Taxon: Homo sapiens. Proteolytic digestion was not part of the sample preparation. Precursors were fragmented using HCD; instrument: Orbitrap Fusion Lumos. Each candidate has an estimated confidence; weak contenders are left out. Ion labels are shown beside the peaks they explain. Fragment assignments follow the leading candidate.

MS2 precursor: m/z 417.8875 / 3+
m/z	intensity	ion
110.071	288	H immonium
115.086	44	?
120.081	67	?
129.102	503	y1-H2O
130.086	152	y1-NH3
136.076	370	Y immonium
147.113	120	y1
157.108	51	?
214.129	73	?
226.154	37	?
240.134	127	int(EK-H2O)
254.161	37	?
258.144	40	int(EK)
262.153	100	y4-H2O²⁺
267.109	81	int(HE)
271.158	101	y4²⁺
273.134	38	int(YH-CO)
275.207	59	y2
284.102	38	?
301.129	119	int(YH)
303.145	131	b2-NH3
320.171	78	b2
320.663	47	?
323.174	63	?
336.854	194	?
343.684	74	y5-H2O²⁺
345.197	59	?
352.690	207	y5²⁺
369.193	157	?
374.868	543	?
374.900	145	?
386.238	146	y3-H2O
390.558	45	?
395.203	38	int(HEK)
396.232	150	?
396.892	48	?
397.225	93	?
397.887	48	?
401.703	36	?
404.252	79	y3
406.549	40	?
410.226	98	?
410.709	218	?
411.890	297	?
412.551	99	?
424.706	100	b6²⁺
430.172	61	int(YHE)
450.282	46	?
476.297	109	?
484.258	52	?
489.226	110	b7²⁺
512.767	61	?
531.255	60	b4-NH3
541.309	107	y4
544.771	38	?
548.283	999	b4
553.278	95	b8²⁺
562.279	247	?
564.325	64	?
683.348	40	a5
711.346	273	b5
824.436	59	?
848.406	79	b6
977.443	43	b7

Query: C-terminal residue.
Lysine, written K.

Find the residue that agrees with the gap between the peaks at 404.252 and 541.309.
Between the peaks lies a gap of 137.057, matching histidine (H), for which the residue mass is 137.059.

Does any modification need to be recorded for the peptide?
No.

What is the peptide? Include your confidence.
{"YRLDYHEKK": 0.99}

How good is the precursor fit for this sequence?
Against the calculated m/z of 417.8875, the error is -0.1 ppm.

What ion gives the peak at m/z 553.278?
The m/z 553.278 peak is b8²⁺, meaning the first 8 residues (YRLDYHEK), charge 2+.

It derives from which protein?
Ribosome biogenesis protein NSA2 homolog (NSA2, O95478), residues 16 to 24.